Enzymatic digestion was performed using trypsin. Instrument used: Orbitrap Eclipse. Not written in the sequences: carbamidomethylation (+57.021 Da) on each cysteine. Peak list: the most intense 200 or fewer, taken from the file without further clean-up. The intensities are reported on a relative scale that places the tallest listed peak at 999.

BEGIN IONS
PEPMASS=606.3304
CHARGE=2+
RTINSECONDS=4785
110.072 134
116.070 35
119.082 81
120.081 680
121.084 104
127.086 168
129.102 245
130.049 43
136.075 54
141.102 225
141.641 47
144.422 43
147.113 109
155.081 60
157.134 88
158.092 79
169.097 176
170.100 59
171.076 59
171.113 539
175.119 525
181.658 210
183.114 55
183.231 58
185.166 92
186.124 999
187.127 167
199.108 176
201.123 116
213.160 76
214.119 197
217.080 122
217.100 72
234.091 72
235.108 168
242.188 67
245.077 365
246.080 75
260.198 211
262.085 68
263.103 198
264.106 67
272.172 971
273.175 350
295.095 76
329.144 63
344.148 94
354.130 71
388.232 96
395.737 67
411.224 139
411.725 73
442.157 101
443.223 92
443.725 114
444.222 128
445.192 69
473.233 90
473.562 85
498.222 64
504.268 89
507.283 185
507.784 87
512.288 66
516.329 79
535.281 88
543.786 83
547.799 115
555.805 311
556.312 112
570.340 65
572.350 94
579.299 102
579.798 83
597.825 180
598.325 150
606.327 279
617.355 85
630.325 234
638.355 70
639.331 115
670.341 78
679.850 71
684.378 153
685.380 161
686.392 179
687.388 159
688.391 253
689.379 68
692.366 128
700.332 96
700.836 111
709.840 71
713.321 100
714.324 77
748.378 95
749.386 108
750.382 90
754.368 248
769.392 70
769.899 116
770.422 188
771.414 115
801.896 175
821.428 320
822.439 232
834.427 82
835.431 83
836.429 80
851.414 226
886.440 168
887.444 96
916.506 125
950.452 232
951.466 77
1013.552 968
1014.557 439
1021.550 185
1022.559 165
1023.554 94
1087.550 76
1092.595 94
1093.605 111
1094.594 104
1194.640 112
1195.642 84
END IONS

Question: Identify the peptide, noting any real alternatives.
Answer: {"TPPGLEIEDIK": 0.99}

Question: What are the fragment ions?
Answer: 147.113 [y1], 260.198 [y2], 504.268 [y4], 617.355 [y5], 916.506 [y8], 1013.552 [y9], 507.283 [y9 2+], 555.805 [y10 2+], 199.108 [b2], 129.102 [y1-H2O], 242.188 [y2-H2O], 1092.595 [y10-H2O], 171.113 [a2], 597.825 [parent-NH3 2+], 606.327 [parent 2+], 507.784 [y9 2+ isotope], 556.312 [y10 2+ isotope], 598.325 [parent-NH3 2+ isotope], 1014.557 [y9 isotope], 1093.605 [y10-H2O isotope]

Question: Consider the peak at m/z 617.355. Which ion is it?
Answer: That's y5 at m/z 617.355, in other words the last 5 residues (IEDIK), charge 1+.